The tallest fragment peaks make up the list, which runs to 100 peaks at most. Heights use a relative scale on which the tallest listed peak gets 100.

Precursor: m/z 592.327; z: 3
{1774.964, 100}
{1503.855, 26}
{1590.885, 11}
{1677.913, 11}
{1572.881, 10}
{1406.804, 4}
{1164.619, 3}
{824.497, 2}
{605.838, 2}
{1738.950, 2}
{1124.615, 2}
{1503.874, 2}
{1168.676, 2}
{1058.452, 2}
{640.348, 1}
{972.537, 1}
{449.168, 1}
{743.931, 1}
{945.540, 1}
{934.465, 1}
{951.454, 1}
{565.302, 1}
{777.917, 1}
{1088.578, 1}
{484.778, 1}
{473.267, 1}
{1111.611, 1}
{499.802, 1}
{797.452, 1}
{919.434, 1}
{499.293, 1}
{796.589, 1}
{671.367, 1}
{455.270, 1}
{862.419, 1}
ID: PSSPPVVDTAHGK[hydroxyisobutyryl]VLGK
Confidence in the match: 35%
Runners-up: PSSPPVVDTAHGKVLGK[hydroxyisobutyryl] (5%)
Same sequence; the site is what is uncertain.
Precursor neutral mass: 1773.959 Da
Fragment matches for the first candidate: y7 = 824.497 | y10 = 1111.611 | y11^2 = 605.838 | y13 = 1406.804 | y14 = 1503.855 | y15 = 1590.885 | y16 = 1677.913 | b6 = 565.302 | y15-H2O = 1572.881 | b9-H2O = 862.419 | b15-NH3^2 = 777.917 | prec = 1774.964

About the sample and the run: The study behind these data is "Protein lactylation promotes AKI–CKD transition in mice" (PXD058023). The sample originates from Mus musculus. The sample: material: kidney. Digestion enzyme: trypsin. Analysis was carried out on timsTOF Pro. Where isotope peaks gave a fragment's charge, it was converted to its singly charged m/z.